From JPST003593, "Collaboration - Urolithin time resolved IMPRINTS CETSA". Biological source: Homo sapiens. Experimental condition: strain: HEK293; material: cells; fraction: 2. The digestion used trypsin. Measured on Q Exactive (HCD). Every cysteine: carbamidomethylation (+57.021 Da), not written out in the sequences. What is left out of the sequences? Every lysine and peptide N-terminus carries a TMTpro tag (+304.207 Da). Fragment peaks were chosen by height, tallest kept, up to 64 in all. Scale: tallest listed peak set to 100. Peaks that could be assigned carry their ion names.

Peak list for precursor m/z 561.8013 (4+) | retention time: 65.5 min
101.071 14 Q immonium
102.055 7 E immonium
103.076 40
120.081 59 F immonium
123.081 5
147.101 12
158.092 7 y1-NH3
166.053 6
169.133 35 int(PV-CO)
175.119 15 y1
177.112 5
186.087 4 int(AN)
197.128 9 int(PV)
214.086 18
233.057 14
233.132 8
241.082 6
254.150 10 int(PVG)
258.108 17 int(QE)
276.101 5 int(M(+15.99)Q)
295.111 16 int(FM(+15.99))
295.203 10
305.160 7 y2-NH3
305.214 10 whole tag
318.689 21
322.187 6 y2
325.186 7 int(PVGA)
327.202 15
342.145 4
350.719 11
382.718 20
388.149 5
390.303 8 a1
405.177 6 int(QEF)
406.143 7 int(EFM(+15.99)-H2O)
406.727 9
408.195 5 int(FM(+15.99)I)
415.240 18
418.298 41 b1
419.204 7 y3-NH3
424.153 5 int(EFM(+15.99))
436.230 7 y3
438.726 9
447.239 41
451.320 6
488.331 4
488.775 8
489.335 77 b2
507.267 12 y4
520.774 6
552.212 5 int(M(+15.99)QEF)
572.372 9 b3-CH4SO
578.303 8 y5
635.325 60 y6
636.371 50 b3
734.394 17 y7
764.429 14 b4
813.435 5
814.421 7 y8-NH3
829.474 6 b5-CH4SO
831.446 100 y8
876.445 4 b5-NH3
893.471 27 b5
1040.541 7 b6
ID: LAM(+15.99)QEFM(+15.99)ILPVGAANFR (confidence 99%)
Mods: oxidation on M3 and oxidation on M7
Monoisotopic mass: 2243.1767 Da
Matched intensity: 70%
Bond coverage: 14 of 16
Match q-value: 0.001
Taxon: Homo sapiens
Observed mass: 2243.176 Da
Residues whose order the peaks leave open: M7-L9